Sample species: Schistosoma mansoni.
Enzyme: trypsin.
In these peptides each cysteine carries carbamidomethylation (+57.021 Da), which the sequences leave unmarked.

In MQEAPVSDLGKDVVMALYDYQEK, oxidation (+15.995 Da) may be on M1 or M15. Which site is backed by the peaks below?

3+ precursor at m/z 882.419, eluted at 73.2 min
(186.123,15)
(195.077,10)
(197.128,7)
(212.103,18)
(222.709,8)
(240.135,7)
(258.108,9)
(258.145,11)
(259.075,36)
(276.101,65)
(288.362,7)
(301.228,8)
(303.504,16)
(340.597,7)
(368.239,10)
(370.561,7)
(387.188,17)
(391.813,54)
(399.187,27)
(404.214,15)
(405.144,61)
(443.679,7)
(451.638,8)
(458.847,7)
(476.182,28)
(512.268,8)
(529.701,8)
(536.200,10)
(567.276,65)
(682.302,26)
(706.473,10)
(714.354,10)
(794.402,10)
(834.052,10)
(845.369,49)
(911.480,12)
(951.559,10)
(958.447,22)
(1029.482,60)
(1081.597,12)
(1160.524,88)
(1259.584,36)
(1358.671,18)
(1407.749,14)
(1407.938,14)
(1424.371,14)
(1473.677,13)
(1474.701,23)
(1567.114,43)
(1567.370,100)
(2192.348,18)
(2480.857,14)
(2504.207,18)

Judged by b2 at 276.101, b3 at 405.144 and y9 at 1160.524, the fit is to M1 and not to M15. The modification sits at M1, so the peptide is M(+15.99)QEAPVSDLGKDVVMALYDYQEK.

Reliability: almost certain
Fragment annotation: 404.214 = y3; 567.276 = y4; 682.302 = y5; 845.369 = y6; 958.447 = y7; 1029.482 = y8; 1160.524 = y9; 1259.584 = y10; 1358.671 = y11; 1473.677 = y12; 276.101 = b2; 405.144 = b3; 476.182 = b4; 258.145 = y2-H2O; 387.188 = y3-NH3; 212.103 = b2-CH4SO; 259.075 = b2-NH3; 186.123 = internal-GK; 197.128 = internal-PV; 258.108 = internal-QE; 399.187 = internal-PVSD; 512.268 = internal-PVSDL; 536.200 = internal-DYQE